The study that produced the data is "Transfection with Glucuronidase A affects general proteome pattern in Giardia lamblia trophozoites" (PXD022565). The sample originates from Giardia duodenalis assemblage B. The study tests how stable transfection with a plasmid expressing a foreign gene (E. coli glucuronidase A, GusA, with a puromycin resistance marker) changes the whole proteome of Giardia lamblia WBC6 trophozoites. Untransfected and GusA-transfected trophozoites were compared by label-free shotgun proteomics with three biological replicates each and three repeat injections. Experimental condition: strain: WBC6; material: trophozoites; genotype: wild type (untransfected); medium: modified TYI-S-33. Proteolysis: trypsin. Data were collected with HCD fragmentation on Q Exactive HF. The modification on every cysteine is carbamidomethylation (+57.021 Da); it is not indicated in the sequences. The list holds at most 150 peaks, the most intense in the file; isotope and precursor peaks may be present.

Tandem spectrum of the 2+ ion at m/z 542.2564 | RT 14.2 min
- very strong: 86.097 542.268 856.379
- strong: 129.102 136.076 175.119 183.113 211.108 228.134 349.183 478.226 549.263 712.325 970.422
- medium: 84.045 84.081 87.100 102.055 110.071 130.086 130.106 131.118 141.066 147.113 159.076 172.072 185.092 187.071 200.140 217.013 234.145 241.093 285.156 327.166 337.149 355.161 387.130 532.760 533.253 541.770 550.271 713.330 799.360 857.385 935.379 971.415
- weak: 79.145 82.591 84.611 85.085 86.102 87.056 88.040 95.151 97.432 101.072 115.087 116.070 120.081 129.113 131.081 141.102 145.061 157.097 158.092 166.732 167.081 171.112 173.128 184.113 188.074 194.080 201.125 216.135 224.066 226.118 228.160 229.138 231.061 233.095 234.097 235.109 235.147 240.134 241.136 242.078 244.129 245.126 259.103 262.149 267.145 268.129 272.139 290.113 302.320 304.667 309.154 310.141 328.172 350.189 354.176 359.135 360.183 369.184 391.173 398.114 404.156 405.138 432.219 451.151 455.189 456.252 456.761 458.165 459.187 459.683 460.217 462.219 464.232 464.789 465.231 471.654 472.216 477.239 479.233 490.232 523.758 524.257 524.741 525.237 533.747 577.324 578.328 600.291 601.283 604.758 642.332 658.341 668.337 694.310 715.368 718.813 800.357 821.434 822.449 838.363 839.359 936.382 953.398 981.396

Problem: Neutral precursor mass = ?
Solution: 1082.498 Da, obtained as 2 × (m/z − 1.00728).

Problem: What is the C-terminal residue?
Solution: Arginine (R).

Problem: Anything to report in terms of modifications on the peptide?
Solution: Negative.

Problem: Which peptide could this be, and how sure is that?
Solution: LNGSYAESSR [high]

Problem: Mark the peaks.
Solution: 84.045 is immonium E-18, 86.097 is immonium L/I, 87.056 is immonium N, 87.100 is immonium L/I isotope, 102.055 is immonium E, 129.113 is immonium R, 136.076 is immonium Y, 145.061 is internal GS, 158.092 is y1-17, 172.072 is internal NG, 175.119 is y1, 200.140 is a2, 211.108 is b2-17, 228.134 is b2, 229.138 is b2 isotope, 235.109 is internal YA, 241.093 is internal NGS-18, 245.126 is y2-17, 259.103 is internal NGS, 262.149 is y2, 267.145 is b3-18, 268.129 is b3-17, 285.156 is b3, 349.183 is y3, 350.189 is y3 isotope, 354.176 is b4-18, 355.161 is b4-17, 391.173 is y7-18^2+, 460.217 is y4-18, 478.226 is y4, 479.233 is y4 isotope, 533.253 is precursor-18^2+, 533.747 is precursor-17^2+, 549.263 is y5, 550.271 is y5 isotope, 694.310 is y6-18, 712.325 is y6, 713.330 is y6 isotope, 799.360 is y7, 800.357 is y7 isotope, 838.363 is y8-18, 839.359 is y8-18 isotope, 856.379 is y8, 857.385 is y8 isotope, 953.398 is y9-17, 970.422 is y9

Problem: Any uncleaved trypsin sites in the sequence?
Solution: Missed sites: 0.

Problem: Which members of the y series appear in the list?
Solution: y1, y2, y3, y4, y5, y6, y7, y8 and y9.

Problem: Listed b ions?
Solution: b2 and b3.

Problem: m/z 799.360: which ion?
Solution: The annotation at m/z 799.360 is y7, which stands for the last 7 residues (SYAESSR), charge 1+.